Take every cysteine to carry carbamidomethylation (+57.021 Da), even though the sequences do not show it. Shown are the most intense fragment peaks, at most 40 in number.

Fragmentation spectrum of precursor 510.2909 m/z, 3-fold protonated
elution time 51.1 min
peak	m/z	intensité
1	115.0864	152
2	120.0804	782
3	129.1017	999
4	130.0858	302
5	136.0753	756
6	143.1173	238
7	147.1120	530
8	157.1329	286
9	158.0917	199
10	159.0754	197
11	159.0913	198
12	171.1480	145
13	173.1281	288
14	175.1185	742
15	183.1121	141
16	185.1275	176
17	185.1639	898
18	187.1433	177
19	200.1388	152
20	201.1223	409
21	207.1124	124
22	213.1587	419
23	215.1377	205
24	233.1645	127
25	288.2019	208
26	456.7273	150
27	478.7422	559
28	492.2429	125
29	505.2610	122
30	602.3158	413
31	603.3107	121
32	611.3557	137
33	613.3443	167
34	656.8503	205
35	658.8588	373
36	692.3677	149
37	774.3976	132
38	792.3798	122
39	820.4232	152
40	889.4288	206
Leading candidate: IVVSIKDTAPN[+0.9840]GSVK (0.80) or other (0.20)
Fragment ions: 129.1017 -> y1-18, 130.0858 -> y1-17, 147.1120 -> y1, 185.1639 -> a2, 213.1587 -> b2, 505.2610 -> y5, 602.3158 -> y6, 658.8588 -> y13(2+), 774.3976 -> y8, 889.4288 -> y9

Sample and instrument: Conditions of this sample: organism: bacterioplankton community (unclassified bacteria); material: seawater, 0.2-3 µm filter fraction (free-living bacteria); setting: coastal North Sea, 1 m depth, spring phytoplankton bloom; time: sampling day 7; time of day: 9 pm (late); fraction: gel slice 19. Digestion was done with trypsin. MS2 spectra: HCD, acquired on Q Exactive.